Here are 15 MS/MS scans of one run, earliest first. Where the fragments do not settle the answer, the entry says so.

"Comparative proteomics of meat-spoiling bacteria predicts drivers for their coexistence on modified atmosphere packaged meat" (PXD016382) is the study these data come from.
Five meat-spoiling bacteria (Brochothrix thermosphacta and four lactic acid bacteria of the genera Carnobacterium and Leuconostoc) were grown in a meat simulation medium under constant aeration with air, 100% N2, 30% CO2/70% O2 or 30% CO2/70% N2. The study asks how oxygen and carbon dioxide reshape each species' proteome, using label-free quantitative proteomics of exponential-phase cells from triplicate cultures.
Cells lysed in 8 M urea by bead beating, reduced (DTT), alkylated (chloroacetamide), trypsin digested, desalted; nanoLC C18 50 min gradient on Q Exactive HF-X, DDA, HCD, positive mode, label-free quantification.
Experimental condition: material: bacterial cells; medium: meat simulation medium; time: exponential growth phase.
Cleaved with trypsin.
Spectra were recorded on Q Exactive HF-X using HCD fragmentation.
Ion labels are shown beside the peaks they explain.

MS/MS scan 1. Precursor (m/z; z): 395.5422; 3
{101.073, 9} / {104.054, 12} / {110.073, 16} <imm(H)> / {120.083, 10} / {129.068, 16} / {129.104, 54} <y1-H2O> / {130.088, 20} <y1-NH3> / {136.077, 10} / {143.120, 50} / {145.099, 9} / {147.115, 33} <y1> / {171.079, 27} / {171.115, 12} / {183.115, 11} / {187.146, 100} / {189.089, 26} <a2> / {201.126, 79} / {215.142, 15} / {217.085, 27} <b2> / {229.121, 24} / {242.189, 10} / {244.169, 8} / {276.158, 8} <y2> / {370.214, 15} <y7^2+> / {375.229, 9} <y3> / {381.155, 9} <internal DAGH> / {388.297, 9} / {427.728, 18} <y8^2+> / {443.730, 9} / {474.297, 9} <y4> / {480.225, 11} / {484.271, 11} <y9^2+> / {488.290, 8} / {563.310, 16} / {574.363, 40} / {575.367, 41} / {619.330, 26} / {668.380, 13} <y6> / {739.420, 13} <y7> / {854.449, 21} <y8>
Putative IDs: {"TDLDAGHVVEK at M+1": "99%"}
Bonds covered: 8 of 10; Residues whose order the peaks leave open: T1-D2, G6-H7

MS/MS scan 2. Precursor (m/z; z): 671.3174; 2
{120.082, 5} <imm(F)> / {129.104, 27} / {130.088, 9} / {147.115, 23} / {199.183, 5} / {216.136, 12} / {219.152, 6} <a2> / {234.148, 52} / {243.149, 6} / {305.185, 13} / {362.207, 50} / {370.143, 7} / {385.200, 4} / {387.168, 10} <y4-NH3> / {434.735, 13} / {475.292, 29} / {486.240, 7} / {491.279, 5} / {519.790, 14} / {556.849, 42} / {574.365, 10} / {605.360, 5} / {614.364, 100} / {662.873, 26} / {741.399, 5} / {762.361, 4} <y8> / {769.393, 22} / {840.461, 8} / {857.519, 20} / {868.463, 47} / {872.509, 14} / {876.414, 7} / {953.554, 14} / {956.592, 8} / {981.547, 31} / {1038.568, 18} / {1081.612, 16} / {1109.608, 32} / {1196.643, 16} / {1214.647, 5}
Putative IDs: {"FVAM(ox)GGPFGGDGGR at M+1": "60%"}

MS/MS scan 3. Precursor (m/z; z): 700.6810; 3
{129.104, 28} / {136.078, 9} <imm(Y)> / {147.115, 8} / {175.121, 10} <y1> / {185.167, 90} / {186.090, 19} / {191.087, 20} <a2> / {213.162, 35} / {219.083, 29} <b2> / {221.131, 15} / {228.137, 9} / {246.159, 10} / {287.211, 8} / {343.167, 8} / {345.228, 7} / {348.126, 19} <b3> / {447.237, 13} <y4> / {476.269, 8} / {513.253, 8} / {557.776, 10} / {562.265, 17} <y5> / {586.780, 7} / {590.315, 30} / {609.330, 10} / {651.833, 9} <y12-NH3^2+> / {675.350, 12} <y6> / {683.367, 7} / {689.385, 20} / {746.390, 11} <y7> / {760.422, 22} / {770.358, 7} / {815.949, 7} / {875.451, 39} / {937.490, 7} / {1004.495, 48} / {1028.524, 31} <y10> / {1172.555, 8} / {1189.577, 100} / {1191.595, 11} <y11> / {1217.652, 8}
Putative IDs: {"M(ox)AEFDAVKYPNAAIDSQGR at M+1": "99%"}
Bonds covered: 9 of 18; Residues whose order the peaks leave open: M1-A2, F4-K8, P10-A12, S16-G18

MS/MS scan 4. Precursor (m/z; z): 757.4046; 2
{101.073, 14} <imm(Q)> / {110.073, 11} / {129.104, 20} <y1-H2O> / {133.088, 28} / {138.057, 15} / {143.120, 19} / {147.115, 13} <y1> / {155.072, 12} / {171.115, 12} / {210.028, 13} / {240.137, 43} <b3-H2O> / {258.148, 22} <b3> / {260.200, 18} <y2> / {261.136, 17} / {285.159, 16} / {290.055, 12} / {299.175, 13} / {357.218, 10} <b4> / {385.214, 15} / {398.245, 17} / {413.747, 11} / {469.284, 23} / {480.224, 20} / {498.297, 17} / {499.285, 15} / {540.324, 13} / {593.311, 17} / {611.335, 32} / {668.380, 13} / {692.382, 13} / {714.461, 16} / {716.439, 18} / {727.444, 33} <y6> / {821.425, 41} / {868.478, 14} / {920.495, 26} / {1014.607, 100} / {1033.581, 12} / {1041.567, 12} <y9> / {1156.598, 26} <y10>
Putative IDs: {"ASVVDGEQPELQLK at M+1": "90%"}
Bonds covered: 6 of 13; Residues whose order the peaks leave open: A1-V3, G6-Q8, P9-Q12

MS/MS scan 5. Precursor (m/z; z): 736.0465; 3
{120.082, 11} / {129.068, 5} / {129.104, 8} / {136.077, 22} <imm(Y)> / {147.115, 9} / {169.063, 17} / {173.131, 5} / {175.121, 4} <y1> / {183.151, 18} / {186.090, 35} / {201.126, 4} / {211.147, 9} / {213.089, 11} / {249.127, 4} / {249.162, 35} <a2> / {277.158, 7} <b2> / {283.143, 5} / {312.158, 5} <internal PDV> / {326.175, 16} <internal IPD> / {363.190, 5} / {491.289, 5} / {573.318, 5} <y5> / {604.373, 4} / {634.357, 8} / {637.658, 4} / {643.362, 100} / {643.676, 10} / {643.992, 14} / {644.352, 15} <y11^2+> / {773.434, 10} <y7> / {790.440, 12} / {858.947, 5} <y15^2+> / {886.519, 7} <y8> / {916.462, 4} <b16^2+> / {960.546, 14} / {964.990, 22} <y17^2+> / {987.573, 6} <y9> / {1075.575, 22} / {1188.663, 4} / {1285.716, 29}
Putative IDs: {"YIPDVQSDYHTISLAQQAR at M+1": "99%"}
Bonds covered: 9 of 18; Residues whose order the peaks leave open: Y1-I2, P3-D4, V5-D8, Y9-H10, S13-L14, A15-Q16, Q17-A18

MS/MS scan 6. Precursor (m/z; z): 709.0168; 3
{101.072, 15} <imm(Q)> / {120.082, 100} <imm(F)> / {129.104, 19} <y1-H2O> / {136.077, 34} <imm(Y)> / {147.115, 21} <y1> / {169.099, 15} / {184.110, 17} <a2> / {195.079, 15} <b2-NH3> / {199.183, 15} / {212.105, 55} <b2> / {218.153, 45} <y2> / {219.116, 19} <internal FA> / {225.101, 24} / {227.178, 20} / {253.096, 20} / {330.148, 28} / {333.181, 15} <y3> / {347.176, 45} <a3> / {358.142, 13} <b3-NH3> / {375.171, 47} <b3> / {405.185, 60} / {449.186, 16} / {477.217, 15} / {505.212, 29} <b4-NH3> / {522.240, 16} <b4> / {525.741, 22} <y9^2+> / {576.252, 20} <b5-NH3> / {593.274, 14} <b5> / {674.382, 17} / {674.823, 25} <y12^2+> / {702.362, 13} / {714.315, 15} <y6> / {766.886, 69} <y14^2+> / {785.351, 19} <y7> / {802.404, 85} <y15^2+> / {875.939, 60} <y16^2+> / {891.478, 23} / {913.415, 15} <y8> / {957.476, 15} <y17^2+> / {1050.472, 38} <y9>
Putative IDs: {"(+26)-QGYFALANAIHQAHEDDAK": "80%"}

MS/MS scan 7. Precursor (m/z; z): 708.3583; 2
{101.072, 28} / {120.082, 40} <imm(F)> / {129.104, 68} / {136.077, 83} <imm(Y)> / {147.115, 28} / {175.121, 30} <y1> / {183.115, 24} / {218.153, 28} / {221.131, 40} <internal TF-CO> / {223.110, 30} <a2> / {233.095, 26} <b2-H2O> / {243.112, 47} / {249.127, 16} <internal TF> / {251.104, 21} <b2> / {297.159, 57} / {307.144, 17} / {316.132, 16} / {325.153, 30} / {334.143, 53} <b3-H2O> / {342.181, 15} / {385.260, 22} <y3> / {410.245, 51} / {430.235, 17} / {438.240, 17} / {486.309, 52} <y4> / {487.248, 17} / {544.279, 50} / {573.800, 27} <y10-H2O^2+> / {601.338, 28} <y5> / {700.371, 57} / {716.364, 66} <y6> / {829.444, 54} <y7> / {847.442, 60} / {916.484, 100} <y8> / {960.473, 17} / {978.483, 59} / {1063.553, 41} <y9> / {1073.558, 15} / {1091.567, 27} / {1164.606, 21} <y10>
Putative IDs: {"YSTFSIDDTPLR at M+1": "99%"}
Bonds covered: 9 of 11; Residues whose order the peaks leave open: Y1-S2, P10-L11

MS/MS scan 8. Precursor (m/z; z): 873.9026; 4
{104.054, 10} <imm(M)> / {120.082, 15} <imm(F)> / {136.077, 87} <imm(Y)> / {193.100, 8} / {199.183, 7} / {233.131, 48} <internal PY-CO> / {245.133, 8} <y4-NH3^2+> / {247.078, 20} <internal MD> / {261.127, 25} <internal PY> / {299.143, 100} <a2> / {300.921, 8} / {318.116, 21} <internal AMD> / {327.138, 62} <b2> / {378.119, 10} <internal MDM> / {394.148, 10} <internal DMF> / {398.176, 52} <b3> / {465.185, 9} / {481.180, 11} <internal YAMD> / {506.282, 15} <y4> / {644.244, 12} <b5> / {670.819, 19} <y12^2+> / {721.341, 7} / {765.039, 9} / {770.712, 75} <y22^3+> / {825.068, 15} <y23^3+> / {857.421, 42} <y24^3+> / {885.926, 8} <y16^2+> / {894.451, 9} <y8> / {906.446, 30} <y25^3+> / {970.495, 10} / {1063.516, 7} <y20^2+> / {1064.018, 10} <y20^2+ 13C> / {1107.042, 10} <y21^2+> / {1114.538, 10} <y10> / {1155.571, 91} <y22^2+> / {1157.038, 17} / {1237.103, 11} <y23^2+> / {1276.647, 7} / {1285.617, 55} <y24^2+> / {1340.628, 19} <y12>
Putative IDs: {"YYAMDMFPYPSGQGLHVGHPEGYTATDIMSR at M+1": "90%"}
Bonds covered: 14 of 30; Residues whose order the peaks leave open: M4-D5, G12-L15, H16-H19, P20-E21, G22-Y23, T24-D27, I28-R31

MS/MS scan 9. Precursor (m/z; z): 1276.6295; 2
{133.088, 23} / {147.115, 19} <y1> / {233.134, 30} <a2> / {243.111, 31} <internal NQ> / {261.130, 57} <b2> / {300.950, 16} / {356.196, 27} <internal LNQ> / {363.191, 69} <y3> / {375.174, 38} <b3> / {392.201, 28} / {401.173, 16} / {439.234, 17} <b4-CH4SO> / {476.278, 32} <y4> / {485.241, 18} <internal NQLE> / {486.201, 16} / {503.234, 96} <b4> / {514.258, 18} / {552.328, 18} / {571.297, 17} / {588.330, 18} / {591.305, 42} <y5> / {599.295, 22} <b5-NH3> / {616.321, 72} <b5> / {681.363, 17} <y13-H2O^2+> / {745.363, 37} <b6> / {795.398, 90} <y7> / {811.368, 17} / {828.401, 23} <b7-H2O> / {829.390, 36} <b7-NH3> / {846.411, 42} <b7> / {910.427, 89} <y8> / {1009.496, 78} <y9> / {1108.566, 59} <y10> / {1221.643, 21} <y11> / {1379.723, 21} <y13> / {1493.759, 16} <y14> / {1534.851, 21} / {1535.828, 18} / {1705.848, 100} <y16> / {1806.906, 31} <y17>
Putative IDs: {"M(ox)LNQLETPDNGTIVVDGFDISEK at M+1": "99%"}
Bonds covered: 17 of 22; Residues whose order the peaks leave open: M1-L2, P8-D9, G11-T12, G17-F18, S21-E22

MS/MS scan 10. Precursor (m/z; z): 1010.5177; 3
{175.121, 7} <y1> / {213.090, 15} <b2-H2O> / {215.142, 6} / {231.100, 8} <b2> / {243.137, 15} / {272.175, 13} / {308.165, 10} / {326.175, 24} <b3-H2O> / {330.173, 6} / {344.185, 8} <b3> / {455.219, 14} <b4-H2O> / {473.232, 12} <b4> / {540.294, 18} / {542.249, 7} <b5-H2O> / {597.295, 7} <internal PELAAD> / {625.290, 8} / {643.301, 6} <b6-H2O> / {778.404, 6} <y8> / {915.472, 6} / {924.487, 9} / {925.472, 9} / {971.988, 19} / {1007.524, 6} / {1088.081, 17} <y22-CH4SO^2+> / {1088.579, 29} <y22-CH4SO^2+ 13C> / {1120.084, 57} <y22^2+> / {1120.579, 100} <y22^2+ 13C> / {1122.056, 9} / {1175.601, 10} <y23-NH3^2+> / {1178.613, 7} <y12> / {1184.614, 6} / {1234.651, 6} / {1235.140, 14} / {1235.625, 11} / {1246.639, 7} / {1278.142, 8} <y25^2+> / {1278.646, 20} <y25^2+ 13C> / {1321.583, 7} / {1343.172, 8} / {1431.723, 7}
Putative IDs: {"ETLESTQPELAADVIDHGMVLTGGGAM(ox)LR at M+2": "45%", "ETLESTQ(deam)PELAADVIDHGMVLTGGGAM(ox)LR at M+1": "10%", "ETLESTQPELAADVIDHGM(ox)VLTGGGAMLR at M+2": "5%"}

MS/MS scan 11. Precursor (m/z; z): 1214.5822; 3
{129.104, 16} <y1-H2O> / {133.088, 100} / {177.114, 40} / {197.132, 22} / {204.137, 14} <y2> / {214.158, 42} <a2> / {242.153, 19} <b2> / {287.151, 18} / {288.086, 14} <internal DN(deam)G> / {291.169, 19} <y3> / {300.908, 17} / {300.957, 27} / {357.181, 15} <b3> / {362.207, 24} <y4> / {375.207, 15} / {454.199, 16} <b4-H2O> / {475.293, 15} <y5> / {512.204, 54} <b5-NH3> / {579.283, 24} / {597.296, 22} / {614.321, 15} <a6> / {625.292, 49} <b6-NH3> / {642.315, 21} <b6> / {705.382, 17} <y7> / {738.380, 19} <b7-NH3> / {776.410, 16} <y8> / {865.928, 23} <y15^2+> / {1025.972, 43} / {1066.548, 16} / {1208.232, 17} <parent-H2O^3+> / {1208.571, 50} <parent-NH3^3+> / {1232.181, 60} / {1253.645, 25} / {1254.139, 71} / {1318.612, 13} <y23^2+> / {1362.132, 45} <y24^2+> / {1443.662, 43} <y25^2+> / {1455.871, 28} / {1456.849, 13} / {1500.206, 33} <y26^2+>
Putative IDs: {"QLDN(deam)GILYSFDQDDTAIKYNEEQYATEIASGK at M+1": "90%"}
Bonds covered: 13 of 31; Residues whose order the peaks leave open: Q1-L2, N4-I6, F10-I17, K18-Y24, T26-E27, G31-K32

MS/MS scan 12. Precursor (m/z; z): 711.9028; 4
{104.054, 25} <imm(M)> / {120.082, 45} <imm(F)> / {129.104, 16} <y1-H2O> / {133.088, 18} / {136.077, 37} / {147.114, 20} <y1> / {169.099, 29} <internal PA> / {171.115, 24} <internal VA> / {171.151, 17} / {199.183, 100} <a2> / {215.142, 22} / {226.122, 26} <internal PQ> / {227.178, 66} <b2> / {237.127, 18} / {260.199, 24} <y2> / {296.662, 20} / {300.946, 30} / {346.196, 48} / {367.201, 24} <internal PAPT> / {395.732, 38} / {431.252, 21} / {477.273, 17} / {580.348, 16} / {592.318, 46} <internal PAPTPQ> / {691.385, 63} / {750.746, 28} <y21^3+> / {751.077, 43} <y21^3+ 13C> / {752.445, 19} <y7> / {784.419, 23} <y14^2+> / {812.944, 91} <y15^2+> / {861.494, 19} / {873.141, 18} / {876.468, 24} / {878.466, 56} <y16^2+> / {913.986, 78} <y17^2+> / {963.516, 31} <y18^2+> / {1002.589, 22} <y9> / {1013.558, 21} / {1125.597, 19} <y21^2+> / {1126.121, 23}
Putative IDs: {"ILPAPTPQVVAMGFFDGVHLGHQAVIK at M+2": "90%"}
Bonds covered: 11 of 26; Residues whose order the peaks leave open: P3-T6, P7-V9, F14-V18, H19-L20, G21-V25

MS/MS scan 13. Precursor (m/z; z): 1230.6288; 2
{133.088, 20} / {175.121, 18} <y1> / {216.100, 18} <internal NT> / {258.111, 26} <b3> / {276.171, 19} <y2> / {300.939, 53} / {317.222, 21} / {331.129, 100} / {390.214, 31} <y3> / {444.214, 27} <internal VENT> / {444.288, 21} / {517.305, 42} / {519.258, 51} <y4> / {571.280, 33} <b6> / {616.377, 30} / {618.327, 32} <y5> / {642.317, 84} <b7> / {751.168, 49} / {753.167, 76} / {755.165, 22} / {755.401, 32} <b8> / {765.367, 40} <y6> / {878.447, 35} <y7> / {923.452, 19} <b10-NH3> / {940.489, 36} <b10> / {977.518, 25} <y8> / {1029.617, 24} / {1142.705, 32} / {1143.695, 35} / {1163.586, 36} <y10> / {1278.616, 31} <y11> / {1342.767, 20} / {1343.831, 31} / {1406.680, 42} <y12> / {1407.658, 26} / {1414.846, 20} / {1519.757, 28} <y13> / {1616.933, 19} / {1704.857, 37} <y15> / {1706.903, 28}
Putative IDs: {"GAELEAAINALQDGEVLM(ox)VENTR at M+1": "99%"}
Bonds covered: 16 of 22; Residues whose order the peaks leave open: G1-E3, L4-A6, N9-A10, G14-E15

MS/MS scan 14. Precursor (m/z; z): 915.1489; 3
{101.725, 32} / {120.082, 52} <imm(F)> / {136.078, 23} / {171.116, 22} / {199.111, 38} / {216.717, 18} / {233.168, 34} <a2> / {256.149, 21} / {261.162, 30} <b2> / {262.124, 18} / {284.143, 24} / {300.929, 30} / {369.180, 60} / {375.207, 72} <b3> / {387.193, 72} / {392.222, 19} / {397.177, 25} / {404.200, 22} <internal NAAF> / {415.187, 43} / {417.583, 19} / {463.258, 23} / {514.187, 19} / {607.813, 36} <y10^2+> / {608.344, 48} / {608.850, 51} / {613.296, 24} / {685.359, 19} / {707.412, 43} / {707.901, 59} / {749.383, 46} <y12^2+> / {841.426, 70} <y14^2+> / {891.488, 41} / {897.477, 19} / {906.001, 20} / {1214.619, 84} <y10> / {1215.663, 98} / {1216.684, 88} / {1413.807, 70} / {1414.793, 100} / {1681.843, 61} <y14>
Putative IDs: {"IFNLANAAFVPSPWPESVFEHELK at M+1": "60%"}

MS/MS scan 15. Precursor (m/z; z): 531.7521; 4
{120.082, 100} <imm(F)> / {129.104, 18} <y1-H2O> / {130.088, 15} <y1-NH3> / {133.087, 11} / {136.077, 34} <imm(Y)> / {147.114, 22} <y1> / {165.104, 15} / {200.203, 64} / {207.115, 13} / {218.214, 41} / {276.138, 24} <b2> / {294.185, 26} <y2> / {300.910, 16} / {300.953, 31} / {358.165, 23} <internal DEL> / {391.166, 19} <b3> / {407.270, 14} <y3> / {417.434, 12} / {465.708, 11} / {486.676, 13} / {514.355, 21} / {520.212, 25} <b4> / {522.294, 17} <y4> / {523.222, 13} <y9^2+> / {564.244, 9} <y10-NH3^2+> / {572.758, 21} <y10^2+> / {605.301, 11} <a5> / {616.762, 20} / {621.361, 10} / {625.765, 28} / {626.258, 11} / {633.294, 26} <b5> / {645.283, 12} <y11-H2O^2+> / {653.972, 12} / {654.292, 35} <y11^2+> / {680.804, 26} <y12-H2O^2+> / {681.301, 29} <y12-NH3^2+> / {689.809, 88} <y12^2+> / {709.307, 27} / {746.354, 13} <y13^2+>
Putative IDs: {"FQDELIAYVDANANDLFK with a calcium ion in place of two protons (+37.947 Da); the site is not settled": "90%"}